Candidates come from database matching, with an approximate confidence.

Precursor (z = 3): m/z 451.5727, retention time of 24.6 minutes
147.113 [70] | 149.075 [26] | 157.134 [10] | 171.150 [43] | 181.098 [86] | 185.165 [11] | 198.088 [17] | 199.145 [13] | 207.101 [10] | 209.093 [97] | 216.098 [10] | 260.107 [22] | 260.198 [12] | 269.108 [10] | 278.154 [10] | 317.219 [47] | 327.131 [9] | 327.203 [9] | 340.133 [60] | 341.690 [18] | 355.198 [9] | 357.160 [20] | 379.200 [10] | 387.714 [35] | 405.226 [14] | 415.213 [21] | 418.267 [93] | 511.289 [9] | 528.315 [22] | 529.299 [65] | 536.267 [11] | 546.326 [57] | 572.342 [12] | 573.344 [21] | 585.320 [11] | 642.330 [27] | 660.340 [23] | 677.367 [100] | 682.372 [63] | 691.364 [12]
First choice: VVQNTEPAVHMK
Match probability: 0.99
Also possible: n/a
Modified residues: none
Theoretical neutral mass: 1351.6918 Da
Matched intensity: 23%
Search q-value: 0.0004
Protein: Polyadenylate-binding protein 1-like isoform X1 (pabpc1l, A0AC58G6B4)
Neutral mass: 1351.696 Da
Order taken from the database: N4-E6, A8-V9
Labelled peaks: 147.11 y1; 171.15 a2; 199.15 b2; 278.15 y2; 327.20 b3; 341.69 y6 2+; 405.23 internal-PAVH; 415.21 y3; 536.27 internal-PAVHM; 585.32 y5; 682.37 y6

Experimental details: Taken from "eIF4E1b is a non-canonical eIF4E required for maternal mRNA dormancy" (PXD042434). The sample was taken from Danio rerio. Digest: trypsin. Fragmentation mode: HCD.